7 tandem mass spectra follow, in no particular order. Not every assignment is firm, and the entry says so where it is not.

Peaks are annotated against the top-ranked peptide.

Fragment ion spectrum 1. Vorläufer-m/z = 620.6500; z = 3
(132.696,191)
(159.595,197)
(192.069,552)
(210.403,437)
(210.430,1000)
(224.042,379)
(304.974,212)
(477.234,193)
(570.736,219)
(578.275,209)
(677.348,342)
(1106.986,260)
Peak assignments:
477.234: y4
578.275: y5
677.348: y6
Best match: EVNQEVQSGLVVTDNTK (60%)

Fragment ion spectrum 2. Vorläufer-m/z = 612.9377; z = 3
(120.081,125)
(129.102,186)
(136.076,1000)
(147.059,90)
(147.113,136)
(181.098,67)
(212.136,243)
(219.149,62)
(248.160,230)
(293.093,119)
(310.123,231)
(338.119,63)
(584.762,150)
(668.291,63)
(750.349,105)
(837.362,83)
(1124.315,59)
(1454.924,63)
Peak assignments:
129.102: y1-H2O
136.076: immonium Y
147.113: y1
248.160: y2
310.123: a2
338.119: b2
750.349: y13^2+
Best match: YC[+71.0371]STC[+71.0371]NSHTAHLETK (90%)
Protein match: Large ribosomal subunit protein bL33B (rpmGB, Q06798)

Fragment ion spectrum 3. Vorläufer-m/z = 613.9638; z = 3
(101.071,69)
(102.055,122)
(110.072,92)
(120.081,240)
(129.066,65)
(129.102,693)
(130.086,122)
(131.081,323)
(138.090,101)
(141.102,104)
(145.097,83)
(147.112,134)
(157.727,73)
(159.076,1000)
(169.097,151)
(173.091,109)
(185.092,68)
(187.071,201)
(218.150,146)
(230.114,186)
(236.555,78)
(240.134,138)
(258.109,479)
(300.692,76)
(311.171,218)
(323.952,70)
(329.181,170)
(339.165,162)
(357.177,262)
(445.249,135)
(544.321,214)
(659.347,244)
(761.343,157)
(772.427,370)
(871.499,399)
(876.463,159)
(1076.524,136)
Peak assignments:
102.055: immonium E
120.081: immonium F
129.102: y1-H2O
130.086: y1-NH3
131.081: a2
147.112: y1
159.076: b2
218.150: y2
230.114: b3
258.109: int(DAA)
1076.524: y10
Best match: TGAGAFMKTEEDAAELAK (90%)
Share of listed intensity explained: 47%
Protein match: Pyrimidine-nucleoside phosphorylase (pdp, P39142)

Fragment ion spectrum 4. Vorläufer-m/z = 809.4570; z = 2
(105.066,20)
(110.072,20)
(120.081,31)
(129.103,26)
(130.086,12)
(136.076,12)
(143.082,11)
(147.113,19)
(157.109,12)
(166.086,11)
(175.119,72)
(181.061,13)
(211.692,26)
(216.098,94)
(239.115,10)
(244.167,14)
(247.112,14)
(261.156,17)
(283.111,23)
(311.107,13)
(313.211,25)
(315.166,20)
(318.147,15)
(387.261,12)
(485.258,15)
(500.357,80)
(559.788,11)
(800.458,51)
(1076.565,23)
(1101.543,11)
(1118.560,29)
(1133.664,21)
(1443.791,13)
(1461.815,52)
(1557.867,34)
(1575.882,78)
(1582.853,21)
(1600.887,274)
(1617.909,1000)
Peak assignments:
136.076: immonium Y
157.109: y1-H2O
175.119: y1
313.211: b2
485.258: b4
500.357: y4
559.788: b9^2+
800.458: parent-H2O^2+
1101.543: b9-NH3
1118.560: b9
1133.664: y9
1443.791: b12
1461.815: y12
1617.909: parent
Best match: RRGDLYELDIVLR (90%)
Share of listed intensity explained: 62%
Protein match: Galactose-1-phosphate uridylyltransferase (galT, P39575)

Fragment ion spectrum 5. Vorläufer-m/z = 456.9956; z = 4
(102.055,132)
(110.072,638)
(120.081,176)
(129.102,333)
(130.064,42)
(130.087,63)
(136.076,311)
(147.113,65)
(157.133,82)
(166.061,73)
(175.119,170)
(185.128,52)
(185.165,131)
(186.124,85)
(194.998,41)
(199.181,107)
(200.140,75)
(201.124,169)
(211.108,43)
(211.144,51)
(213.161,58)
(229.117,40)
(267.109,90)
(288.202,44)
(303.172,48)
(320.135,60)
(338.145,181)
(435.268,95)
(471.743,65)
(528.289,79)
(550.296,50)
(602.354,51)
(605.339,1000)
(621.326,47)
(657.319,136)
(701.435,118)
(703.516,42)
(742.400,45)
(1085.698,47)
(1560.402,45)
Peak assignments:
102.055: immonium E
110.072: immonium H
136.076: immonium Y
157.133: int(IA-CO)
175.119: y1
185.128: int(IA)
186.124: b2
201.124: int(DL-CO)
211.144: int(PL)
229.117: int(DL)
267.109: int(EH)
303.172: y5^2+
320.135: int(AEH-H2O)
338.145: int(AEH)
471.743: y8^2+
528.289: y9^2+
605.339: y5
657.319: b6
742.400: y6
Best match: GKDLENIIAEHPLYGR (90%)
Share of listed intensity explained: 66%
Protein match: Isoleucine--tRNA ligase (ileS, Q45477)

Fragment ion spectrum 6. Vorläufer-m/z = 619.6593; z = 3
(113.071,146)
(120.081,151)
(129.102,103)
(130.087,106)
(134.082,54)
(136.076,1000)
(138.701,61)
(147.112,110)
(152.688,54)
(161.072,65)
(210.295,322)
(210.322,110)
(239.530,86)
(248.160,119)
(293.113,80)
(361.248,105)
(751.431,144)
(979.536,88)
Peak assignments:
120.081: immonium F
129.102: y1-H2O
130.087: y1-NH3
136.076: immonium Y
147.112: y1
248.160: y2
293.113: int(YE)
751.431: y7
979.536: y9
Best match: QTDSVALYEVGSVFLTK (90%)
Share of listed intensity explained: 65%
Protein match: Phenylalanine--tRNA ligase beta subunit (pheT, P17922)

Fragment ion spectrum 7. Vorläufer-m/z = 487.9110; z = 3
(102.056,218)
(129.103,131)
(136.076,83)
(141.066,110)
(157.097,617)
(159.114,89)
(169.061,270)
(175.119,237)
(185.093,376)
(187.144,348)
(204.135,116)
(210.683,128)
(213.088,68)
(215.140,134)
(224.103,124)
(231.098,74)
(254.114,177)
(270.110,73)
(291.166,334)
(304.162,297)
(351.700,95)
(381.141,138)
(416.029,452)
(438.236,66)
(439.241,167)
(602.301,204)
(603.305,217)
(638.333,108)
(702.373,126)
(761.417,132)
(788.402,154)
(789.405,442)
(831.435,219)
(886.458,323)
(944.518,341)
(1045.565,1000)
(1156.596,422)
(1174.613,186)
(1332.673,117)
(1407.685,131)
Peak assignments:
102.056: a1
169.061: b2-H2O
175.119: y1
270.110: b3-H2O
304.162: y2
351.700: y5^2+
638.333: y10^2+
831.435: y6
944.518: y7
1045.565: y8
1156.596: y9-H2O
1174.613: y9
1332.673: y11
Best match: EGTETIERLEER (99%)
Share of listed intensity explained: 40%
Protein match: DNA-directed RNA polymerase subunit beta' (rpoC, P37871)

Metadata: In terms of species, the sample is from Bacillus subtilis subsp. subtilis str. 168. Digestion was done with trypsin. Acquisition was done on Q Exactive.